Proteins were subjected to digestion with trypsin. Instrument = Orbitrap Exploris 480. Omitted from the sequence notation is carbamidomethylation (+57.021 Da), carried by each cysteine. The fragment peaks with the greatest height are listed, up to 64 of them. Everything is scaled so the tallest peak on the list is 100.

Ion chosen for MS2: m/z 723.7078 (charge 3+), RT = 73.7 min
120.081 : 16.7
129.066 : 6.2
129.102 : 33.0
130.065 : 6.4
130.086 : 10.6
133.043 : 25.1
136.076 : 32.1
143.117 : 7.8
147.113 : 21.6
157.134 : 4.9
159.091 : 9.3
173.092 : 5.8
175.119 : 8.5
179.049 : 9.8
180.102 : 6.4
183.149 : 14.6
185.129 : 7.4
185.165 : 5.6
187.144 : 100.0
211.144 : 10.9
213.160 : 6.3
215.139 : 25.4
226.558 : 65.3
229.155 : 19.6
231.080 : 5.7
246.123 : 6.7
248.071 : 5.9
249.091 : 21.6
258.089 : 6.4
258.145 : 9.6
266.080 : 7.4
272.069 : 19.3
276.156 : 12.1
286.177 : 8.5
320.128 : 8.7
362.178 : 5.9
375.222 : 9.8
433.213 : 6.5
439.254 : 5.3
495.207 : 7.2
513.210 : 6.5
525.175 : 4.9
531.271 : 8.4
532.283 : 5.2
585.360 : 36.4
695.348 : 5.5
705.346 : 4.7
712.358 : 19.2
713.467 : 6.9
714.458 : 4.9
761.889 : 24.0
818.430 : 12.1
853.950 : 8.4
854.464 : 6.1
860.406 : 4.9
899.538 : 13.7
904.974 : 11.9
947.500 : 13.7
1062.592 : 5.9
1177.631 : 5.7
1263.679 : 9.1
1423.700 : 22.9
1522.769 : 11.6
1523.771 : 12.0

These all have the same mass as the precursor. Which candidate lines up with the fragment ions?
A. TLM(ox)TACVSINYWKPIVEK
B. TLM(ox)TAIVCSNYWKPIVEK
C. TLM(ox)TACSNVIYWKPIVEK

TLM(ox)TAIVCSNYWKPIVEK (B). A count of matched b and y ions gives 12 for A, 17 for B and 12 for C.

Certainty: 0.99
Peak labels: 147.113 is y1+, 276.156 is y2+, 375.222 is y3+, 585.360 is y5+, 713.467 is y6+, 899.538 is y7+, 1062.592 is y8+, 1263.679 is y10+, 1423.700 is y11+, 712.358 is y11++, 1522.769 is y12+, 761.889 is y12++, 818.430 is y13++, 853.950 is y14++, 215.139 is b2+, 362.178 is b3+, 947.500 is b16++, 129.102 is y1-H2O+, 130.086 is y1-NH3+, 258.145 is y2-H2O+, 187.144 is a2+, 157.134 is internal AI-CO, 173.092 is internal TA, 183.149 is internal PI-CO, 185.129 is internal AI, 185.165 is internal IV-CO, 211.144 is internal PI, 213.160 is internal IV, 231.080 is internal M(ox)T-H2O, 248.071 is internal CS, 249.091 is internal M(ox)T, 286.177 is internal TAI, 320.128 is internal M(ox)TA, 433.213 is internal LM(ox)TA, 439.254 is internal PIVE, 525.175 is internal CSNY, 133.043 is imm. C(cam), 136.076 is imm. Y, 159.091 is imm. W, 1523.771 is y12+ M+1